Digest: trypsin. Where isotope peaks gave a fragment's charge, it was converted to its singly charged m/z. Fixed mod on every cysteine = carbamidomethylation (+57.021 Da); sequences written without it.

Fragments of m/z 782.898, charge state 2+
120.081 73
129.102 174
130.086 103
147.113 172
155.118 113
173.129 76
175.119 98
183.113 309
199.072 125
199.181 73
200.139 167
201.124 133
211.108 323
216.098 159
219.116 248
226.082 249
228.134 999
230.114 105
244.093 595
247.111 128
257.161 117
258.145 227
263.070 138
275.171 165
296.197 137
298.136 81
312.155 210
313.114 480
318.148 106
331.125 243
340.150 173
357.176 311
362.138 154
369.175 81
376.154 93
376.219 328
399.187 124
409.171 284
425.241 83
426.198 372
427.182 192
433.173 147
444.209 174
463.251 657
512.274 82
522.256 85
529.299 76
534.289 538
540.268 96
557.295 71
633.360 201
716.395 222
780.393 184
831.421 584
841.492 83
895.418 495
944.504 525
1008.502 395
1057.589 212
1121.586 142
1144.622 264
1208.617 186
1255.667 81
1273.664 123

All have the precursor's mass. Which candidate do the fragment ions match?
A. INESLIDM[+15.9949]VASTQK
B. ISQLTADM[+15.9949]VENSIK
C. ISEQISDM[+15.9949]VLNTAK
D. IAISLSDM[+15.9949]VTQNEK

A.

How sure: 0.99
Explained peaks:
| m/z | ion |
|---|---|
| 147.113 | y1 |
| 275.171 | y2 |
| 376.219 | y3 |
| 463.251 | y4 |
| 534.289 | y5 |
| 633.360 | y6 |
| 780.393 | y7 |
| 895.418 | y8 |
| 1008.502 | y9 |
| 1121.586 | y10 |
| 1208.617 | y11 |
| 228.134 | b2 |
| 357.176 | b3 |
| 444.209 | b4 |
| 557.295 | b5 |
| 129.102 | y1-H2O |
| 130.086 | y1-NH3 |
| 257.161 | y2-H2O |
| 258.145 | y2-NH3 |
| 716.395 | y7-CH4SO |
| 831.421 | y8-CH4SO |
| 944.504 | y9-CH4SO |
| 1057.589 | y10-CH4SO |
| 1144.622 | y11-CH4SO |
| 1273.664 | y12-CH4SO |
| 211.108 | b2-NH3 |
| 340.150 | b3-NH3 |
| 426.198 | b4-H2O |
| 427.182 | b4-NH3 |
| 540.268 | b5-NH3 |
| 200.139 | a2 |
| 529.299 | a5 |
| 173.129 | internal SL-CO |
| 183.113 | internal SL-H2O |
| 201.124 | internal SL |
| 216.098 | internal NE-CO |
| 219.116 | internal M[+15.9949]V-CO |
| 226.082 | internal NE-H2O |
| 230.114 | internal TQ |
| 244.093 | internal NE |
| 247.111 | internal M[+15.9949]V |
| 263.070 | internal DM[+15.9949] |
| 313.114 | internal NES-H2O |
| 318.148 | internal M[+15.9949]VA |
| 331.125 | internal NES |
| 362.138 | internal DM[+15.9949]V |
| 376.154 | internal IDM[+15.9949] |
| 433.173 | internal DM[+15.9949]VA |